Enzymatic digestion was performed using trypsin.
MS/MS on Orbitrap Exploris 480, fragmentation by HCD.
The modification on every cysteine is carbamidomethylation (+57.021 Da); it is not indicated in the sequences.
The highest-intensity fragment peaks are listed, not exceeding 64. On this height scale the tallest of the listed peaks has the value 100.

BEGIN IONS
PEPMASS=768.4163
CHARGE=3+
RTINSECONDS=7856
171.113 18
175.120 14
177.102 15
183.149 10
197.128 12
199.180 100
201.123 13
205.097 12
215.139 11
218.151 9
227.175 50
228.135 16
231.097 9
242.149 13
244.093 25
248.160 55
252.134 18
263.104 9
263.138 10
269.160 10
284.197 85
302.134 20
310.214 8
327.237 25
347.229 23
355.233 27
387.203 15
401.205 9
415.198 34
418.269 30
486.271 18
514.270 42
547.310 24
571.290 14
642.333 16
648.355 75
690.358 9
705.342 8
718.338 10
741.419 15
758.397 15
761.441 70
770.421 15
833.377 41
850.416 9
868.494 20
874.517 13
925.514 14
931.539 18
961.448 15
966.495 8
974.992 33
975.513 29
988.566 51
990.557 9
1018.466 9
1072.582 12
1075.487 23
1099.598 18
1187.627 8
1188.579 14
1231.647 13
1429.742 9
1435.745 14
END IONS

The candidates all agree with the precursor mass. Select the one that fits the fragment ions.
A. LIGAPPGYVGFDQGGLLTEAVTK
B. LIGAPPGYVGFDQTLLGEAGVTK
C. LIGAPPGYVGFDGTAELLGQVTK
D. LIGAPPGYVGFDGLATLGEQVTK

Option A. The b and y ion matches total 18 for A, 13 for B, 12 for C and 12 for D.

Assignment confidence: 0.99
Ion assignments: 171.113 [internal-IG] | 177.102 [internal-GF-CO] | 197.128 [internal-LT-H2O] | 199.180 [a2] | 201.123 [y4-NH3 2+] | 205.097 [internal-GF] | 215.139 [internal-LT] | 227.175 [b2] | 228.135 [internal-GGL] | 231.097 [internal-TE] | 242.149 [internal-IGA] | 244.093 [internal-DQ] | 248.160 [y2] | 252.134 [internal-PPG] | 263.104 [internal-FD] | 263.138 [internal-YV] | 284.197 [b3] | 302.134 [internal-TEA] | 327.237 [a4] | 347.229 [y3] | 355.233 [b4] | 401.205 [internal-TEAV] | 415.198 [internal-PPGY] | 418.269 [y4] | 486.271 [y10-NH3 2+] | 514.270 [internal-PPGYV] | 547.310 [y5] | 571.290 [internal-PPGYVG] | 648.355 [y6] | 761.441 [y7] | 868.494 [b9] | 874.517 [y8] | 925.514 [b10] | 931.539 [y9] | 966.495 [y19-NH3 2+] | 974.992 [y19 2+] | 988.566 [y10] | 1072.582 [b11] | 1099.598 [y11-NH3] | 1231.647 [y12] | 1435.745 [y14]